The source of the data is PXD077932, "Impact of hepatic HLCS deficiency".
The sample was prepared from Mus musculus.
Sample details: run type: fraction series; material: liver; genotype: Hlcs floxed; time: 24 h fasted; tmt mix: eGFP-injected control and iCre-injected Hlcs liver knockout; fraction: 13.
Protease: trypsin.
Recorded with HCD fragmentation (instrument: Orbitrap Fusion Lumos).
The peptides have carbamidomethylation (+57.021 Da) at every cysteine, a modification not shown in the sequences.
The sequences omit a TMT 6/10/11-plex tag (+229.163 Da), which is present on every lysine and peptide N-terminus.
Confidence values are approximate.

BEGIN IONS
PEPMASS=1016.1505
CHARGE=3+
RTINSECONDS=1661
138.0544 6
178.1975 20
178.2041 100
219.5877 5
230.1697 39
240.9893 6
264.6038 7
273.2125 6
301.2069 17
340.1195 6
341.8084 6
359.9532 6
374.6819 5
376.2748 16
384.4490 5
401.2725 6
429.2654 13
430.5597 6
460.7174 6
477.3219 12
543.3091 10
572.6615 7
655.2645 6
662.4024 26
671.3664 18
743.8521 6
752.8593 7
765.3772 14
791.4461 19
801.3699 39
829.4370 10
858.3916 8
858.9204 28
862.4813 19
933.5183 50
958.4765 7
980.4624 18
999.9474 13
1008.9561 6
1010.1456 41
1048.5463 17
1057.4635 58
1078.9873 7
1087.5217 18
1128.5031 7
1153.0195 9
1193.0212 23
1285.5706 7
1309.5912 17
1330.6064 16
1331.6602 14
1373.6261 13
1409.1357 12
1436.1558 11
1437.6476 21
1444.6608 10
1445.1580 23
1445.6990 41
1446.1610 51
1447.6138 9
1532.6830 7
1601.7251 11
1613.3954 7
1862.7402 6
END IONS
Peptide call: AQGGQASEEGADRN[Deamidated]GGPGEDAAEGQTK
Probability correct: 99%
Competing matches: n/a
Modifications: deamidation on N14 | Elemental formula: C116[13C]8H198N36[15N]2O51 | Bond coverage: 19 of 26 | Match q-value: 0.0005 | Protein: Cell growth-regulating nucleolar protein (Lyar, Q08288) | Species: Mus musculus | Measured neutral mass: 3045.430 Da
Annotated peaks: 1057.4635 = b20++, 933.5183 = y7, 1010.1456 = precursor-H2O+++, 1445.6990 = y13, 801.3699 = b14++, 230.1697 = intact tag, 858.9204 = y15++, 662.4024 = y4, 1193.0212 = b23++, 862.4813 = y6, 791.4461 = y5, 671.3664 = b5, 1087.5217 = b9, 980.4624 = y18++, 301.2069 = b1, 1048.5463 = y8, 1309.5912 = y25++, 1330.6064 = b12, 376.2748 = y1, 1331.6602 = y11, 1373.6261 = y26++, 429.2654 = b2, 999.9474 = b19++, 477.3219 = y2, 1601.7251 = b14, 543.3091 = b4, 829.4370 = b7, 1153.0195 = y21++, 858.3916 = b16++, 1128.5031 = b22++, 1285.5706 = b25++, 958.4765 = b8, 401.2725 = a2, 743.8521 = b13++, 273.2125 = a1